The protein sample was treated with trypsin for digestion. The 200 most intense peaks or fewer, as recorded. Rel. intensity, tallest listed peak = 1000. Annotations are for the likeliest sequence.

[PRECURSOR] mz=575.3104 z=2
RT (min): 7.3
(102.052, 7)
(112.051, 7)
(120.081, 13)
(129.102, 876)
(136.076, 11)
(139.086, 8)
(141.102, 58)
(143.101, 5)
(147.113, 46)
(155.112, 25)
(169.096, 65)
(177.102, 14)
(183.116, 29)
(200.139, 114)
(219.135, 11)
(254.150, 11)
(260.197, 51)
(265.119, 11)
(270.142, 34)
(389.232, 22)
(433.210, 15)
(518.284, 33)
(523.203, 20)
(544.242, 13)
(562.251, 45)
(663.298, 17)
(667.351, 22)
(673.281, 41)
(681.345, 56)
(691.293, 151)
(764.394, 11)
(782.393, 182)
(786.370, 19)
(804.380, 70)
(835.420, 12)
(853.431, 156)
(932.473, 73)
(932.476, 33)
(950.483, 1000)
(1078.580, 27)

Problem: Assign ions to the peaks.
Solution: 950.483 y8, 129.102 y1-H2O, 782.393 y6, 853.431 y7, 691.293 PATYEE internal, 200.139 b2, 932.473 y8-H2O, 169.096 PA internal, 141.102 PA-CO internal, 681.345 y5, 260.197 y2, 147.113 y1, 562.251 PATYE internal, 518.284 y4, 1078.580 y9, 523.203 TYEE internal, 433.210 PATY internal, 835.420 y7-H2O, 136.076 imm(Y), 265.119 TY internal

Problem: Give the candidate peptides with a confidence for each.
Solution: AKPATYEEIK
ID confidence: secure
Other contenders: none close